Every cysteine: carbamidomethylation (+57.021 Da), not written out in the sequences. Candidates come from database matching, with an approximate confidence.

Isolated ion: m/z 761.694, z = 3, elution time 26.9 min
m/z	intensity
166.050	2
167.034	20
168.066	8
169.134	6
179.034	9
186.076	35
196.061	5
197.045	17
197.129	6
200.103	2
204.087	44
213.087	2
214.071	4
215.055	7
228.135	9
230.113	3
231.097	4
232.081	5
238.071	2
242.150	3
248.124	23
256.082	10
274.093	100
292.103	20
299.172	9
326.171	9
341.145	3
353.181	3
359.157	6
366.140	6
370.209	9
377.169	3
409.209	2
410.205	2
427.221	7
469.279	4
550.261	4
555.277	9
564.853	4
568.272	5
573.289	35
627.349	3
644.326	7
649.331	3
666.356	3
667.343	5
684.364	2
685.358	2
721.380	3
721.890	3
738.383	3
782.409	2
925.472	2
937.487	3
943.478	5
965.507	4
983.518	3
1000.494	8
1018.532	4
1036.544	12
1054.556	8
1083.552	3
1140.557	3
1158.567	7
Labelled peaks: no assignments
Candidates, best first: unidentified
Neutral mass: 2282.060 Da

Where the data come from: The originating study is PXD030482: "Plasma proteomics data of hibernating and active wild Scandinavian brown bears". In terms of species, the sample is from Ursus arctos arctos. Experimental condition: material: blood plasma (EDTA); extract: 50K MWCO filter permeate. Digestion of the proteins employed trypsin. MS2 spectra: HCD, acquired on Q Exactive HF.